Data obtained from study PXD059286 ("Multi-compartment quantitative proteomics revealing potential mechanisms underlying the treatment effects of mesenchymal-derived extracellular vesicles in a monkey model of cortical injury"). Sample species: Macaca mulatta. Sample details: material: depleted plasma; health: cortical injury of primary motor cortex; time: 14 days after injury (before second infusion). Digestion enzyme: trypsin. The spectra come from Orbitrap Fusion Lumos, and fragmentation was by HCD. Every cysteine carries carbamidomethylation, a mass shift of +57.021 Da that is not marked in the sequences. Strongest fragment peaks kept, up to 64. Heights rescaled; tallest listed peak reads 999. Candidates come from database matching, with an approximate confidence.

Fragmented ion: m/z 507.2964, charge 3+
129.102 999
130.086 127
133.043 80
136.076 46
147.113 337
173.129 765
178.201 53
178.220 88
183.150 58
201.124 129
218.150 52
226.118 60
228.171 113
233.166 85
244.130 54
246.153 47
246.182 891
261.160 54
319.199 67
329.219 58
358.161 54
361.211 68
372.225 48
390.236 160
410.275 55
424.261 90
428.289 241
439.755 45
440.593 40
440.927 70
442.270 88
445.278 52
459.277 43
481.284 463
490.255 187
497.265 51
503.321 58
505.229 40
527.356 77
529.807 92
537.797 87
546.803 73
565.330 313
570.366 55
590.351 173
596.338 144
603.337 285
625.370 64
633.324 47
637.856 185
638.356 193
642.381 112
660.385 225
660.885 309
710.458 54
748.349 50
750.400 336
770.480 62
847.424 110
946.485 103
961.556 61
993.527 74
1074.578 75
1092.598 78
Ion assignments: 147.113 = y1 +K | 246.182 = y2 +V | 361.211 = y3 +D | 490.255 = y4 +E | 603.337 = y5 +L | 750.400 = y6 +F | 439.755 = y7++ +K | 993.527 = y8 +D | 497.265 = y8++ | 1092.598 = y9 +V | 546.803 = y9++ | 596.338 = y10++ +V | 660.385 = y11++ +K | 440.593 = y11+++ | 201.124 = b2 +SL | 329.219 = b3 +K | 428.289 = b4 +V | 527.356 = b5 +V | 642.381 = b6 +D | 770.480 = b7 +K | 459.277 = b8++ +F | 637.856 = b11++ +LED | 129.102 = y1-H2O | 130.086 = y1-NH3 | 228.171 = y2-H2O | 1074.578 = y9-H2O | 537.797 = y9-H2O++ | 410.275 = b4-H2O | 173.129 = a2 | 233.166 = FL-CO internal | 244.130 = DK internal | 261.160 = FL internal | 358.161 = LED internal | 442.270 = KVVD internal | 505.229 = FLED internal | 638.356 = b11++ isotope | 660.885 = y11++ isotope
Candidates, best first:
1. SLKVVDKFLEDVK (99%)
Elemental formula: C70H118N16O21; Theoretical neutral mass: 1518.8657 Da; Precursor error: +1.1 ppm; Backbone bonds with an ion: 11 of 12; Neutral mass: 1518.867 Da
Probable second peptide in the scan: VRVELLHNPAFCSLATAK (4+, m/z 507.28): 218.150 = y2 | 319.199 = y3 | 390.236 = y4 | 503.321 = y5 | 590.351 = y6 | 710.458 = b6 | 961.556 = b8